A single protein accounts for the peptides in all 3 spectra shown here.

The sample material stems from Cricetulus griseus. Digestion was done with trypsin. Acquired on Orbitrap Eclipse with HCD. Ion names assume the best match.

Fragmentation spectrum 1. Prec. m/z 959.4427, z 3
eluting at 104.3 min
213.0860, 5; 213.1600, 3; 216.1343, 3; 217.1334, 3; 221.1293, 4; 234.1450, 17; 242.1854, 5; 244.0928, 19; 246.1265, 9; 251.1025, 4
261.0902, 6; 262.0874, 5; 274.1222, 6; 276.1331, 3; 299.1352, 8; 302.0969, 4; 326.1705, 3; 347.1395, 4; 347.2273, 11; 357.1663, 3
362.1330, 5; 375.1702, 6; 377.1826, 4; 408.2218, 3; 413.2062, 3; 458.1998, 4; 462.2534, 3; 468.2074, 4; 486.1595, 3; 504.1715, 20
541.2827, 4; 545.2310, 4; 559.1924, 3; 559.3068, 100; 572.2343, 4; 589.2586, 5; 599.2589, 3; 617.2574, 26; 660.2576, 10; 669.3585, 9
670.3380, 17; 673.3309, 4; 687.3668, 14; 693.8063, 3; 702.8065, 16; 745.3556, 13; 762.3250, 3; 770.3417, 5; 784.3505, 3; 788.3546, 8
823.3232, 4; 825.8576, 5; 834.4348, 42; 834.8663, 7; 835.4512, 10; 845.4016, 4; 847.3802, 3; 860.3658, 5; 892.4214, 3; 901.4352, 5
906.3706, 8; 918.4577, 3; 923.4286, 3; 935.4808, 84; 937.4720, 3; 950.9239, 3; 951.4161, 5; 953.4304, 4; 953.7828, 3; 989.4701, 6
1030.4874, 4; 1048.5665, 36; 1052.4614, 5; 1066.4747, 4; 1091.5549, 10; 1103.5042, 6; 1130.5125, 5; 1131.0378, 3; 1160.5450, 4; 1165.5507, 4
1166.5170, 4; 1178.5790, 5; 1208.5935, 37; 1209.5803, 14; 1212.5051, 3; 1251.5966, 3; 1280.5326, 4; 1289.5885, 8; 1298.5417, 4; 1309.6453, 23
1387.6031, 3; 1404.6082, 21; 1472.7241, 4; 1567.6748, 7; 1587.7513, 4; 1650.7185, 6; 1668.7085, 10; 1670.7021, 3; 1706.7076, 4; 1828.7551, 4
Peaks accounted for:
234.15: y2
347.23: y3
462.25: y4
559.31: y5
687.37: y6
834.43: y7
935.48: y8
1048.57: y9
1208.59: y10
1309.65: y11
1472.72: y12
1587.75: y13
1066.47: y18^2
1130.51: y19^2
1251.60: y21^2
244.09: b3
504.17: b5
617.26: b6
745.36: b7
989.47: b9
1103.50: b10
1160.55: b11
1289.59: b12
1404.61: b13
702.81: b13^2
1567.67: b14
784.35: b14^2
1668.71: b15
834.87: b15^2
1828.76: b16
216.13: y2-18
669.36: y6-18
670.34: y6-17
918.46: y8-17
1178.58: y20-17^2
486.16: b5-18
599.26: b6-18
1387.60: b13-17
693.81: b13-18^2
1650.72: b15-18
825.86: b15-18^2
906.37: b16-17^2
953.43: p-18^3
953.78: p-17^3
213.09: internal PD
242.19: internal LK
246.13: internal C[Carbamidomethyl]I-28
261.09: internal ME
262.09: internal TC[Carbamidomethyl]
274.12: internal C[Carbamidomethyl]I
276.13: internal FQ
302.10: internal GED
326.17: internal PDL
375.17: internal TC[Carbamidomethyl]I
377.18: internal TFQ
545.23: internal PFNGE
660.26: internal PFNGED
Hits:
1) AGDMELKPFNGEDYTC[Carbamidomethyl]ITFQPDLSK (confident, 99%)

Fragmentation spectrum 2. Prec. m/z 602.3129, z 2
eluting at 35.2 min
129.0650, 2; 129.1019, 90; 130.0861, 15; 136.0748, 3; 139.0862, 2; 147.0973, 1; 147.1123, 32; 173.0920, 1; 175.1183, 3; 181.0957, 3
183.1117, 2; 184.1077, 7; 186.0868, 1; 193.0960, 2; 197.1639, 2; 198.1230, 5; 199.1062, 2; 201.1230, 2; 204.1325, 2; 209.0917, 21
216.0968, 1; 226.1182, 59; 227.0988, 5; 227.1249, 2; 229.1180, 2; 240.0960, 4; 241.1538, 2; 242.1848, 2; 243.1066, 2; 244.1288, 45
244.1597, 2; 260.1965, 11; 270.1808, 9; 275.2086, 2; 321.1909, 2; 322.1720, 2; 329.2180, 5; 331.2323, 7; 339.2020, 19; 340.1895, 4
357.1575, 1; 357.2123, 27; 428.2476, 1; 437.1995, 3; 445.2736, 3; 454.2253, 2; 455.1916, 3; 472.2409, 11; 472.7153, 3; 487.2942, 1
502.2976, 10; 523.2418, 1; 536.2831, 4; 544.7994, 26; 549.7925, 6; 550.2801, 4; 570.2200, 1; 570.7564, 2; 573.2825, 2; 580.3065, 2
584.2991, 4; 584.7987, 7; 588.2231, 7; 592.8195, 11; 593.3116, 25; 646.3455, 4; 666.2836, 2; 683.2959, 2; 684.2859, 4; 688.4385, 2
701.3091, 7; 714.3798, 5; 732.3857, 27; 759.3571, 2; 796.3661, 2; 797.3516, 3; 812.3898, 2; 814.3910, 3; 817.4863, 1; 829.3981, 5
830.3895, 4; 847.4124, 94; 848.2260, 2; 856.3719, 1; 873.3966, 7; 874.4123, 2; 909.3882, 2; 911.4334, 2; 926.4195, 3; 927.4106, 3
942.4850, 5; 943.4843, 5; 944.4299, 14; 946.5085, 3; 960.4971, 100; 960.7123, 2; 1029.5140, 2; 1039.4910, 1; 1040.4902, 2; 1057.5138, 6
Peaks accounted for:
147.11: y1
260.20: y2
331.23: y3
445.27: y4
502.30: y5
732.39: y7
847.41: y8
960.50: y9
544.80: y10^2
244.13: b2
357.21: b3
472.24: b4
759.36: b7
873.40: b8
437.20: b8^2
944.43: b9
472.72: b9^2
1057.51: b10
129.10: y1-18
130.09: y1-17
242.18: y2-18
428.25: y4-17
714.38: y7-18
829.40: y8-18
830.39: y8-17
942.49: y9-18
536.28: y10-17^2
226.12: b2-18
227.10: b2-17
339.20: b3-18
340.19: b3-17
454.23: b4-18
856.37: b8-17
926.42: b9-18
927.41: b9-17
1040.49: b10-17
329.22: a3
1029.51: a10
593.31: p-18^2
186.09: internal NA
201.12: internal LD-28
229.12: internal LD
243.11: internal GNA
943.48: y9-18 M+1
Hits:
1) DKLDETGNALK (confident, 99%)

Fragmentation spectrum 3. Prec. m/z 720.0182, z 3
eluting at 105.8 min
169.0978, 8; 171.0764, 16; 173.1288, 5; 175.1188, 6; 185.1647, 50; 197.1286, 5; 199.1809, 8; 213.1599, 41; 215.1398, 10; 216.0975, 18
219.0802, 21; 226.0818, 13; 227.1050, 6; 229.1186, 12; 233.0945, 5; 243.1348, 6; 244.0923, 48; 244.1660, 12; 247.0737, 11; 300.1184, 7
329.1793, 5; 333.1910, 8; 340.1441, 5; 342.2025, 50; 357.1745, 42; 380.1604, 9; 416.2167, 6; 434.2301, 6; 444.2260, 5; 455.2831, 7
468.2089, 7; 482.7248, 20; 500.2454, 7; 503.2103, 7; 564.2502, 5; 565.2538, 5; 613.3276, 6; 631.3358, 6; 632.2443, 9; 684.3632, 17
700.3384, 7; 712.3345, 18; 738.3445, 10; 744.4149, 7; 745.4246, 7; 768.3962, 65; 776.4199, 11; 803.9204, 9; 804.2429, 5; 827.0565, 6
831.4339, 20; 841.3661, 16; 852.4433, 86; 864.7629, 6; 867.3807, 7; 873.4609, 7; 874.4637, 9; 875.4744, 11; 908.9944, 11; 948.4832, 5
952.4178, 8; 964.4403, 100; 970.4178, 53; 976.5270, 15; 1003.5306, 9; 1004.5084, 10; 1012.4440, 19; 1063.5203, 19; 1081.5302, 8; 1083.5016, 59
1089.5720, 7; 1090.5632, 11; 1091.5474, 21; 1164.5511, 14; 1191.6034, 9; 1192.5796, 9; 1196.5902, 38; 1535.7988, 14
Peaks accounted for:
333.19: y2
738.34: y5
867.38: y6
964.44: y7
482.72: y7^2
1164.55: y9
500.25: b4
613.33: b5
684.36: b6
831.43: b7
416.22: b7^2
1081.53: b9
444.23: y3-18
1063.52: b9-18
Hits:
1) NKQELAFYSLPEFEEWK (confident, 99%)
Another precursor seems to contribute: IVELPAPSDFLSLSSETKPK (3+, m/z 720.05): b2 213.16, y2 244.17, b3 342.20, b4 455.28, y9 976.53, y14 1535.80

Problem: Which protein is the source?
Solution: DNA topoisomerase 2-alpha (TOP2A, P41515).